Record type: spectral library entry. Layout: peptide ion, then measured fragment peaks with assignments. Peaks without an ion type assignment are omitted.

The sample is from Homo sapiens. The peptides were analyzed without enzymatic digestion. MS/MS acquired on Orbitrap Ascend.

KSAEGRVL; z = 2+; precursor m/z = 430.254
198.124/0.02 <b2-H2O+>
199.108/0.01 <b2-NH3+>
216.135/0.02 <b2+>
364.707/0.01 <b7++>
421.249/0.06 <prec-H2O++>
444.294/0.11 <y4+>
573.337/0.08 <y5+>
629.334/0.02 <b6+>
644.374/0.33 <y6+>
711.379/0.01 <b7-NH3+>
713.395/0.07 <y7-H2O+>
731.406/1.00 <y7+>
859.500/0.64 <prec+>
Confidence in the match: very high, 99%

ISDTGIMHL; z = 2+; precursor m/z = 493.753
110.071/0.06 <immonium H>
132.102/0.06 <y1+>
173.129/0.27 <a2+>
201.124/0.15 <b2+>
269.161/0.25 <y2+>
384.684/0.06 <y7-H2O++>
400.201/0.19 <y3+>
570.309/0.19 <y5+>
671.355/0.22 <y6+>
768.373/0.08 <y7-H2O+>
786.381/0.44 <y7+>
855.406/0.11 <b8+>
873.414/1.00 <y8+>
Confidence in the match: very high, 99%